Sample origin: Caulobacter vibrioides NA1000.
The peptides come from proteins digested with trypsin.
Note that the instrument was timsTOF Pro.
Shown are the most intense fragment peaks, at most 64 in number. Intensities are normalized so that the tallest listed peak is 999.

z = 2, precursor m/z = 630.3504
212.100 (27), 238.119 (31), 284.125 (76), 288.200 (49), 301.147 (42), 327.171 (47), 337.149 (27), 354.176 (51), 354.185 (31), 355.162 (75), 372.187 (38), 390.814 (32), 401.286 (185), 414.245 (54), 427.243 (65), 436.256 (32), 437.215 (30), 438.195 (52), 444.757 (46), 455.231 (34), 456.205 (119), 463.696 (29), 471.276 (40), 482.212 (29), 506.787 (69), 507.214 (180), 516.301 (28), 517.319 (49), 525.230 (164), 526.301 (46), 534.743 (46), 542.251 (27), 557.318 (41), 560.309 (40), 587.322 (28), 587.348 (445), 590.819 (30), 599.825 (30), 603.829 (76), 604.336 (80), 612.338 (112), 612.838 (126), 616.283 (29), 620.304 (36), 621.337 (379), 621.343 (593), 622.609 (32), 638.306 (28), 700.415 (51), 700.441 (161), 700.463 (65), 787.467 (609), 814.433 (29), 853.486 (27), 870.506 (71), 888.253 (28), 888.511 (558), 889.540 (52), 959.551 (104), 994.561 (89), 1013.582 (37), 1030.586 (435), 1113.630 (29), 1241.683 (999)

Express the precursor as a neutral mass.
The m/z less the proton mass (1.00728), all multiplied by 2, is 1258.686 Da.

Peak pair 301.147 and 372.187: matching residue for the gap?
The gap comes to 71.040. The residue that fits is alanine (A), residue mass 71.037.

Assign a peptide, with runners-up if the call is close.
QTAATSLADILR
ID confidence: 99%

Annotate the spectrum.
787.467 y7, 621.343 parent-H2O^2+, 888.511 y8, 587.348 y5, 1030.586 y10, 401.286 y3, 700.441 y6, 456.205 b5-NH3, 959.551 y9, 284.125 b3-NH3, 355.162 b4-NH3, 870.506 y8-H2O, 506.787 y10-H2O^2+, 354.176 b4-H2O, 288.200 y2, 444.757 y8^2+, 301.147 b3, 557.318 y11-H2O^2+, 471.276 y9-H2O^2+, 372.187 b4, 455.231 b5-H2O, 1113.630 y11-H2O, 212.100 b2-H2O, 542.251 b6-H2O

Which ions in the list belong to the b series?
b3 and b4.